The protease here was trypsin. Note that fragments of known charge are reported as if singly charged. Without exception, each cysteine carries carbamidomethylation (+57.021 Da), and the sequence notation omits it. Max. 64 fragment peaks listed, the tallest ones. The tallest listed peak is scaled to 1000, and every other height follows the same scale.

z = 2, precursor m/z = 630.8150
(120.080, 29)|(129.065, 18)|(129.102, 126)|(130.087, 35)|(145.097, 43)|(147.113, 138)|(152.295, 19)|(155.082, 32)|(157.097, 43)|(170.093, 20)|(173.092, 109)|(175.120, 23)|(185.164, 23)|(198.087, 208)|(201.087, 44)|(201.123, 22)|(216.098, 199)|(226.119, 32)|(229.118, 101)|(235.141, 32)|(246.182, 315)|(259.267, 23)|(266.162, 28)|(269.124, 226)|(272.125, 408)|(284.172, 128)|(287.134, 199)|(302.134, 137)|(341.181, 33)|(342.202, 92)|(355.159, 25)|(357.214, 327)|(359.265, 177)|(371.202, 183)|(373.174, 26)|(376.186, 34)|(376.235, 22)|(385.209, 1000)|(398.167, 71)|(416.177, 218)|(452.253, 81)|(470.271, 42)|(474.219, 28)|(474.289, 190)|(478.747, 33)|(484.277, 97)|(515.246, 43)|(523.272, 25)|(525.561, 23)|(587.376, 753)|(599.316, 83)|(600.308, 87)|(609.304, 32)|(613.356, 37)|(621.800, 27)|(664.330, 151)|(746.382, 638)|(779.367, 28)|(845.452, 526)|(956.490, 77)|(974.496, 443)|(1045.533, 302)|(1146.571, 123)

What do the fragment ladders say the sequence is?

A precursor at m/z 630.8150 with charge 2+ means a neutral mass of 1259.615 Da.

Beginning at water plus a proton (19.018), read the y ions from the C-terminus:
y1 147.113: +128.095 = K
y2 284.172: +137.059 = H
y3 371.202: +87.030 = S
y4 470.271: +99.069 = V
y5 599.316: +129.045 = E
y6 746.382: +147.066 = F
y7 845.452: +99.070 = V
y8 974.496: +129.044 = E
y9 1045.533: +71.037 = A
y10 1146.571: +101.038 = T
Between the last y ion and the whole peptide (MH+): 114.05 = perhaps N, or G + G

With a proton (1.007) as the starting point, the b ladder from the N-terminus reads:
b2 216.098: +215.091 = possibly N + T, or Q + S (order not shown)
b3 287.134: +71.036 = A
b4 416.177: +129.043 = E
b5 515.246: +99.069 = V

Partial sequence: [114.05 Da]TAEVFEVSHK.

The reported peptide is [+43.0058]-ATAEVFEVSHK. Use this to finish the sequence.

Gap 114.05 -> [+43.0058]-A (114.043)
The peptide's calculated mass is 1259.615 Da.

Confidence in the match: 85%
Peak labels: 147.113 y1 | 284.172 y2 | 371.202 y3 | 470.271 y4 | 599.316 y5 | 746.382 y6 | 845.452 y7 | 974.496 y8 | 1045.533 y9 | 523.272 y9++ | 1146.571 y10 | 216.098 b2 | 287.134 b3 | 416.177 b4 | 515.246 b5 | 129.102 y1-H2O | 130.087 y1-NH3 | 266.162 y2-H2O | 956.490 y8-H2O | 478.747 y8-H2O++ | 198.087 b2-H2O | 269.124 b3-H2O | 398.167 b4-H2O | 145.097 TA-CO internal | 155.082 TA-H2O internal | 173.092 TA internal | 201.087 AE internal | 201.123 EV-CO internal | 229.118 EV internal | 302.134 TAE internal | 376.186 EVF internal | 120.080 imm F